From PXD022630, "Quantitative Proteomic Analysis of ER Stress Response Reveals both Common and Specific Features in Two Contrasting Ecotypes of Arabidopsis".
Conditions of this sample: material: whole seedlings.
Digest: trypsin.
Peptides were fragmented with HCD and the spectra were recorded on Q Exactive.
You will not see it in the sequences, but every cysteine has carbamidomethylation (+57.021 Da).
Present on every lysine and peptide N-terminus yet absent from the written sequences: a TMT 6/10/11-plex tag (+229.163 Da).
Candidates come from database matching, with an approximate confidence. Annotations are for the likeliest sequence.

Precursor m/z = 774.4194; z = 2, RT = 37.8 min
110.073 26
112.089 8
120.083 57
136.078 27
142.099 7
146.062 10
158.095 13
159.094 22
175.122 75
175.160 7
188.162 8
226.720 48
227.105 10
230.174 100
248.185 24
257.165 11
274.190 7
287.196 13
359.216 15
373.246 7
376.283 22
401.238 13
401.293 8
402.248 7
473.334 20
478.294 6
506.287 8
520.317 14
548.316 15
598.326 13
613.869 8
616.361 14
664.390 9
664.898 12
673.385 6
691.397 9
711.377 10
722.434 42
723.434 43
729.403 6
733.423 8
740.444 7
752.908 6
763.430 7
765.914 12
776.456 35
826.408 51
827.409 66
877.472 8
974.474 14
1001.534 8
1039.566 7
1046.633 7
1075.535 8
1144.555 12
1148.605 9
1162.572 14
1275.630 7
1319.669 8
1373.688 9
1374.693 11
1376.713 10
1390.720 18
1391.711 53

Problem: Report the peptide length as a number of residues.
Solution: 11 amino acid residues.

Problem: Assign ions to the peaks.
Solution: 175.122 -> y1 +R; 274.190 -> y2 +V; 722.434 -> y6; 287.196 -> b1 +G; 401.238 -> b2 +N; 548.316 -> b3 +F; 711.377 -> b4 +Y; 826.408 -> b5 +D; 1373.688 -> b10; 158.095 -> y1-NH3; 257.165 -> y2-NH3; 1144.555 -> b8-NH3; 373.246 -> a2; 520.317 -> a3; 765.914 -> precursor-NH3²⁺; 112.089 -> Imm-R-NH3; 120.083 -> Imm-F; 136.078 -> Imm-Y; 230.174 -> intact tag; 402.248 -> b2 M+1; 1374.693 -> b10 M+1

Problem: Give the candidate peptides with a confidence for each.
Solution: GNFYDFTSLVR
How sure: 0.99
Runners-up: nothing close

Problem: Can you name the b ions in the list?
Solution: b1, b2, b3, b4, b5 and b10.

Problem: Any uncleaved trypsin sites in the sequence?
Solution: No.

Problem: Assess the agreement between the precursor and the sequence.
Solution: m/z calculated: 774.4064. Resulting error: +16.8 ppm.

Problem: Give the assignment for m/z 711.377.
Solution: m/z 711.377 is due to b4, that is, the first 4 residues (GNFY), charge 1+.